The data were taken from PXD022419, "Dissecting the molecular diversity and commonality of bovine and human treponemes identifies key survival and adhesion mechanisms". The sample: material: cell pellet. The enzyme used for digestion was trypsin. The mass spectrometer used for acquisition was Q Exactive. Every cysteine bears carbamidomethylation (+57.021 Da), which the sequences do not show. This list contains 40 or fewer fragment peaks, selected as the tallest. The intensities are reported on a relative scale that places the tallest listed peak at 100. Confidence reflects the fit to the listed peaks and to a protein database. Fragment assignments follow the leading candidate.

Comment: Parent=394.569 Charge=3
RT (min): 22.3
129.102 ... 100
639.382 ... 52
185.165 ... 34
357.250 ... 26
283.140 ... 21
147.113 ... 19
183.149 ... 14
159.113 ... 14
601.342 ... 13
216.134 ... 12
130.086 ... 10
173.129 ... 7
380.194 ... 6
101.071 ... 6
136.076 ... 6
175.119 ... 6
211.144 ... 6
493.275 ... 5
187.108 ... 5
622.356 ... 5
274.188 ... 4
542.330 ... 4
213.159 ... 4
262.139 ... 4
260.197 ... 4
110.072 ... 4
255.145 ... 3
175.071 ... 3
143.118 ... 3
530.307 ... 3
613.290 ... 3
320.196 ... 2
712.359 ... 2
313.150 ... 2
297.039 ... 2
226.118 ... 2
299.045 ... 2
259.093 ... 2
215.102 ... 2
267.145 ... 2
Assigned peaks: {"y1": 147.113, "y2": 260.197, "y3": 357.250, "y5": 542.330, "y6": 639.382, "y6²⁺": 320.196, "b2": 213.159, "y1-H2O": 129.102, "y1-NH3": 130.086, "b6-H2O": 622.356, "a2": 185.165, "internal PGQ": 283.140, "internal PGQP": 380.194, "internal PGQPI": 493.275, "Q immonium": 101.071}
Top hit: LVDSKPGQPIK
Assignment confidence: very strong
Alternative assignments: none found
PTMs: none
Formula: C53H92N14O16
Monoisotopic mass: 1180.6816 Da
Precursor neutral mass: 1180.685 Da